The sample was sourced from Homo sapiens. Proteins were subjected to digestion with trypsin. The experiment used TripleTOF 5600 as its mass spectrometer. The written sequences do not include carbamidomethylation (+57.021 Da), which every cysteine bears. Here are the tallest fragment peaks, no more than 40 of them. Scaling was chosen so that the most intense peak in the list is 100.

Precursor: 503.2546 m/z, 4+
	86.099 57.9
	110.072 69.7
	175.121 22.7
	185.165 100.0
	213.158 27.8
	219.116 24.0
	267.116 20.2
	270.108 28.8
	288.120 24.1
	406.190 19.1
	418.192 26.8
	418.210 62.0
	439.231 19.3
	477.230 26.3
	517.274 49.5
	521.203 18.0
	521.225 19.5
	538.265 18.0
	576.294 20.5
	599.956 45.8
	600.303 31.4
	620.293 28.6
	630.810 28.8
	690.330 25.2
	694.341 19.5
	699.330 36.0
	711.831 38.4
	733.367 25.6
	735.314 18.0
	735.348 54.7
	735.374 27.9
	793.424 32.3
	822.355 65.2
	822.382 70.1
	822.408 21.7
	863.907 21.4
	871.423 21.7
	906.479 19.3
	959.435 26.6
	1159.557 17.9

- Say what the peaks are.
  - 175.121: y1
- 418.210: y4
- 517.274: y5
- 735.348: y7
- 822.382: y8
- 959.435: y9
- 1159.557: y11
- 630.810: y12++
- 699.330: y13++
- 863.907: y16++
- 599.956: y17+++
- 213.158: b2
- 690.330: y13-H2O++
- 185.165: a2
- 270.108: internal ASE-H2O
- 288.120: internal ASE
- 439.231: internal LHTS
- 86.099: immonium L/I
- 110.072: immonium H

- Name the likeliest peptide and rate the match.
  LVASELHTSLHSSMVGADR
Match confidence: high
Competing matches: none close